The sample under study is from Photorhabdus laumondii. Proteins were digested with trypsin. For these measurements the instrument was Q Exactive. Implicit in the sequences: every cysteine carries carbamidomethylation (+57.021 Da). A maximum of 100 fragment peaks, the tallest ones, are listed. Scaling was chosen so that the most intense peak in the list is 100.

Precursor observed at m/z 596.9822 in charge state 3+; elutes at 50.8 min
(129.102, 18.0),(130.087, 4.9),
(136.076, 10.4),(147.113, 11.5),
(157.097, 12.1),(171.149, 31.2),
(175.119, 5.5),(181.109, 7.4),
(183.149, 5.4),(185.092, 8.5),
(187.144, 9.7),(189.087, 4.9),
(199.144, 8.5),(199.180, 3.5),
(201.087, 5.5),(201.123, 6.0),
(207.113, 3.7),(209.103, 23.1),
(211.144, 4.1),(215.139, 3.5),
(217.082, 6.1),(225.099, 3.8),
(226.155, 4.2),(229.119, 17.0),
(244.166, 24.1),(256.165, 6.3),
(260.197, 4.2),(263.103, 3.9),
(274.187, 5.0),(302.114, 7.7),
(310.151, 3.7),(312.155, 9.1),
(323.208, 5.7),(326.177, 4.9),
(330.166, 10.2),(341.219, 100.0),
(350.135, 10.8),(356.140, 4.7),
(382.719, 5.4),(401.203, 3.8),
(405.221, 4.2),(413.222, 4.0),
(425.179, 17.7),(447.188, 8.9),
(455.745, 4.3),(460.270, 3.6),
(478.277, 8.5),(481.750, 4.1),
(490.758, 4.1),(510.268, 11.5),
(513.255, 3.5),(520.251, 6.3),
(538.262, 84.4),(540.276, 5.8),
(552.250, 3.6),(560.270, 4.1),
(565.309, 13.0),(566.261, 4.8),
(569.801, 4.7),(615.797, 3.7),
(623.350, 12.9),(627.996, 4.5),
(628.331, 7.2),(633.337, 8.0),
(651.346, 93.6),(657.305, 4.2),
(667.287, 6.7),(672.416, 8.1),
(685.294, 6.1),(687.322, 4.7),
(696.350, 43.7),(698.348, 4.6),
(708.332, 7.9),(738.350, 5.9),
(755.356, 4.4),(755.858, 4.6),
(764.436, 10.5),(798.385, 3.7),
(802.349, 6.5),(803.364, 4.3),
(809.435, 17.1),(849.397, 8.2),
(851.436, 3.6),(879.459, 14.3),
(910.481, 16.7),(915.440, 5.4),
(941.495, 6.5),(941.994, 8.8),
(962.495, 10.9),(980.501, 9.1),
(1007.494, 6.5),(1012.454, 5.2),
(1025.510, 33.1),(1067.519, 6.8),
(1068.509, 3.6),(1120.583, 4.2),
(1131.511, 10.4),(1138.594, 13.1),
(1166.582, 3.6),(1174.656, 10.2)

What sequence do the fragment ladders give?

The 3+ precursor ion, m/z 596.9822, has neutral mass 1787.925 Da.

y ions: C-terminus first, starting mass water plus a proton (19.018):
y1 147.113: +128.095 = K
y2 244.166: +97.053 = P
y3 341.219: +97.053 = P
y4 478.277: +137.058 = H
y5 565.309: +87.032 = S
y6 696.350: +131.041 = M
y7 809.435: +113.085 = L/I
y8 910.481: +101.046 = T
y9 1025.510: +115.029 = D
y10 1138.594: +113.084 = L/I
Last y ion to MH+: 650.34 = an unread stretch

b series read N-terminus first; origin at a proton (1.007):
b2 209.103: +208.096 = a gap that fits A + H (order open)
b3 310.151: +101.048 = T
b4 425.179: +115.028 = D
b5 538.262: +113.083 = L/I
b6 651.346: +113.084 = L/I
b7 764.436: +113.090 = L/I
b8 879.459: +115.023 = D
b9 980.501: +101.042 = T

Together the steps give (208.096 Da)TDLLLDTLMSHPPK, with each open stretch written as its mass. Leu and Ile weigh the same, so both are written L.

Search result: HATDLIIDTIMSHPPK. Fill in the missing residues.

Gap 208.096 -> HA (208.096)
Total: 1787.924 Da calculated, 1787.925 Da from the precursor.

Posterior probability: 99%
What each peak is:
ion	m/z
y1	147.113
y2	244.166
y3	341.219
y4	478.277
y5	565.309
y6	696.350
y7	809.435
y7²⁺	405.221
y8	910.481
y8²⁺	455.745
y9	1025.510
y9²⁺	513.255
y10	1138.594
y10²⁺	569.801
b2	209.103
b3	310.151
b4	425.179
b5	538.262
b6	651.346
b6²⁺	326.177
b7	764.436
b7²⁺	382.719
b8	879.459
b9	980.501
b9²⁺	490.758
y1-H2O	129.102
y1-NH3	130.087
y2-H2O	226.155
y3-H2O	323.208
y4-H2O	460.270
y9-H2O	1007.494
y10-H2O	1120.583
b5-H2O	520.251
b6-H2O	633.337
b9-H2O	962.495
b9-H2O²⁺	481.750
a2	181.109
a5	510.268
a6	623.350
int TI-CO	187.144
int TD-CO	189.087
int DL-CO	201.123
int TI	215.139
int TD	217.082
int SH	225.099
int DL	229.119
int TDL-H2O	312.155
int TDL	330.166
int MSH	356.140
int ATDL	401.203